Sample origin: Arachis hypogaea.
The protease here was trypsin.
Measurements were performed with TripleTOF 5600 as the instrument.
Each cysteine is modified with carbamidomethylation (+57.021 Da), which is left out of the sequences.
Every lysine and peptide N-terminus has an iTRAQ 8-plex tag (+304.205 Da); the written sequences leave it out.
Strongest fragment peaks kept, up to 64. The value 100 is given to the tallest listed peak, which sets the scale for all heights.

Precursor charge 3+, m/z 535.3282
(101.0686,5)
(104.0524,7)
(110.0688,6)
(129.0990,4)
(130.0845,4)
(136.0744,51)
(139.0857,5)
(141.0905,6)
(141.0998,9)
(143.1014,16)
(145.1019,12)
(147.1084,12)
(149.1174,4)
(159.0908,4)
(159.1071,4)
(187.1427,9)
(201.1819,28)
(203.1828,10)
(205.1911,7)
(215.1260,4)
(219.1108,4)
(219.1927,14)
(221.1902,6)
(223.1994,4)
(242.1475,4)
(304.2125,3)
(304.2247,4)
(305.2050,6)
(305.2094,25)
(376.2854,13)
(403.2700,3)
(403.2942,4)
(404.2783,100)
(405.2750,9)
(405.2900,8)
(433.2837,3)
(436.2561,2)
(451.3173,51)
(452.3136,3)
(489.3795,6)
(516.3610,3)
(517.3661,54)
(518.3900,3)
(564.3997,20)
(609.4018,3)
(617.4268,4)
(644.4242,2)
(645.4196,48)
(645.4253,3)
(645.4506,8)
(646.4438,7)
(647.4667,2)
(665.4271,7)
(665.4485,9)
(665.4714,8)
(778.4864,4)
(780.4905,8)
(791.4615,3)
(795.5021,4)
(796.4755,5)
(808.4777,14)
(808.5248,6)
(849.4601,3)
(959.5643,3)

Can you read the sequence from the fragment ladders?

With a charge of 3+, the precursor at m/z 535.3282 amounts to 1602.963 Da as a neutral molecule.

y ladder, starting at 19.018 for water plus a proton, read from the C-terminus:
y1 451.3173: +432.2995 = K(+304.21)
y2 564.3997: +113.0824 = L/I
y3 665.4485: +101.0488 = T
y4 796.4755: +131.0270 = M
The last y ion falls 807.49 short of MH+, which corresponds to a gap, not read here

The b ladder begins at 1.007 (a proton) and is read from the N-terminus:
b1 404.2783: +403.2710 = V with the terminal +304.21
b2 517.3661: +113.0878 = L/I
b3 645.4253: +128.0592 = Q
b4 808.4777: +163.0524 = Y

The assignment is VIQYMTLK, and calculation gives its mass as 1602.963 Da. Telling L from I takes more than these masses.

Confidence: very high, 99%
Fragment assignments: immonium M 104.0524, immonium Y 136.0744, int. IQ 242.1475, cleaved tag 305.2094, a1 376.2854, b1 404.2783, y1 451.3173, a2 489.3795, b2 517.3661, y2 564.3997, a3 617.4268, b3 645.4253, y3 665.4485, y4-H2O 778.4864, a4 780.4905, b4-NH3 791.4615, y4 796.4755, b4 808.4777, y5 959.5643